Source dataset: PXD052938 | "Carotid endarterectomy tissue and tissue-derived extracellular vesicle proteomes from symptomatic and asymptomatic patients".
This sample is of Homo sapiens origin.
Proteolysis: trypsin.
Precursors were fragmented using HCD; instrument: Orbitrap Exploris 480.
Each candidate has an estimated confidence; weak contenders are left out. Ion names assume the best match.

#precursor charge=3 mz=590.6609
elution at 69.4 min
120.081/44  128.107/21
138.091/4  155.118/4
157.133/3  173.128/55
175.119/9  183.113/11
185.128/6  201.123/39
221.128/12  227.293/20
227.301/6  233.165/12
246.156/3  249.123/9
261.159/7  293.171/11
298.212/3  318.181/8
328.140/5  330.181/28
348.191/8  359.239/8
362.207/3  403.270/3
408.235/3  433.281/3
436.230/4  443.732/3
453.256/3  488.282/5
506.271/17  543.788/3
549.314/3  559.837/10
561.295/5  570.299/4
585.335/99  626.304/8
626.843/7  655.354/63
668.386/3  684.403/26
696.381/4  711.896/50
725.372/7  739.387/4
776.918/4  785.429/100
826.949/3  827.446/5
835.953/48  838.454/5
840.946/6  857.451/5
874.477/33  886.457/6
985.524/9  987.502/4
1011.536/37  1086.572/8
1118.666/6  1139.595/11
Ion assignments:
ion	m/z
imm F	120.081
int(LA-CO)	157.133
a2+	173.128
y1+	175.119
b2-H2O+	183.113
int(LA)	185.128
b2+	201.123
int(TF-CO)	221.128
int(FL-CO)	233.165
y2+	246.156
int(TF)	249.123
int(FL)	261.159
y5++	293.171
int(FLG)	318.181
int(HW[+3.9949])	328.140
b3-H2O+	330.181
b3+	348.191
y3+	359.239
int(TFL)	362.207
int(GLQH)	436.230
y4+	488.282
y8++	506.271
b9++	543.788
y9-H2O++	561.295
y9++	570.299
y5+	585.335
y10++	626.843
y11++	655.354
y6+	684.403
y12++	711.896
y13-NH3++	776.918
y13++	785.429
y14-H2O++	826.949
y14-NH3++	827.446
y14++	835.953
y7-NH3+	857.451
y7+	874.477
y8+	1011.536
b9+	1086.572
y9+	1139.595
First choice: VTFLGLQHW[+3.9949]VPELAR
Chance of being right: 90%
Competing matches: none
PTMs: oxidation to kynurenine on W9
Share of listed intensity explained: 85%
Bond coverage: 14 of 14
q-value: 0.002
Source protein: Lactadherin (MFGE8, Q08431)
Protein positions: 93-107